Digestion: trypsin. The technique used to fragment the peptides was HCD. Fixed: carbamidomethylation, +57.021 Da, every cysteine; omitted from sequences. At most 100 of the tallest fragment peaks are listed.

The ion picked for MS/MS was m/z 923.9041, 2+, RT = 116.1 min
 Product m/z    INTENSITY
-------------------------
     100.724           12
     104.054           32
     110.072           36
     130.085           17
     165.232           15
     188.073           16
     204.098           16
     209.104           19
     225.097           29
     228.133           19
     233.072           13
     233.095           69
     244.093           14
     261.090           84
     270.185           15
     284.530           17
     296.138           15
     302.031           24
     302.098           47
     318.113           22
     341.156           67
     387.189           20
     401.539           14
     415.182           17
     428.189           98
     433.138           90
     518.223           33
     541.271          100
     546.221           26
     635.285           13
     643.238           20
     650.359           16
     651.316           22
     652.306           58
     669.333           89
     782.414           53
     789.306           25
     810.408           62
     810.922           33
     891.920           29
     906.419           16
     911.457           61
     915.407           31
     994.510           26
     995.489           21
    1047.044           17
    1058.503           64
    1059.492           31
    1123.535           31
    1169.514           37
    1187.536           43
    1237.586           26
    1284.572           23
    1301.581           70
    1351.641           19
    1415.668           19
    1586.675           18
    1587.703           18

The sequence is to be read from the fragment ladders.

The precursor at m/z 923.9041, charge 2+, has a neutral mass of 1845.794 Da.

y series | from C-terminus | start H2O + H+ (19.018):
y2 204.098: +185.080 = maybe A + N, or G + Q; order not shown
y3 341.156: +137.058 = H
y4 428.189: +87.033 = S
y5 541.271: +113.082 = L/I
y6 669.333: +128.062 = Q
y7 782.414: +113.081 = L/I
y8 911.457: +129.043 = E
y9 1058.503: +147.046 = M(+15.99)
y10 1187.536: +129.033 = E
y11 1301.581: +114.045 = N
From the last y ion to the whole peptide (MH+): 545.22 = a gap of unknown composition

Beginning at a proton (1.007), read the b ions from the N-terminus:
b2 261.090: +260.083 = maybe E + M; order not shown
b3 318.113: +57.023 = G
b4 433.138: +115.025 = D
b5 546.221: +113.083 = L/I
b7 789.306: +243.085 = maybe D + Q, or E + N, or G + W; order not shown

From these steps alone: <260.083>GDLNEM(+15.99)ELQLSH<185.080>. I and L are not distinguished.

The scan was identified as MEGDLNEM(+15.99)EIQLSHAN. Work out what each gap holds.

Gap 260.083 -> ME (260.083)
Gap 185.080 -> AN (185.080)
Whole peptide: calculated 1845.787 Da, measured 1845.794.

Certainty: secure, 99%
Fragment ions:
* 204.098 = y2
* 341.156 = y3
* 428.189 = y4
* 541.271 = y5
* 669.333 = y6
* 782.414 = y7
* 911.457 = y8
* 1058.503 = y9
* 1187.536 = y10
* 1301.581 = y11
* 261.090 = b2
* 318.113 = b3
* 433.138 = b4
* 546.221 = b5
* 789.306 = b7
* 651.316 = y6-H2O
* 652.306 = y6-NH3
* 1123.535 = y10-CH4SO
* 1169.514 = y10-H2O
* 1237.586 = y11-CH4SO
* 643.238 = b6-NH3
* 233.095 = a2
* 209.104 = internal HA
* 225.097 = internal SH
* 228.133 = internal LN
* 244.093 = internal NE
* 302.098 = internal EGD
* 415.182 = internal EGDL
* 104.054 = immonium M
* 110.072 = immonium H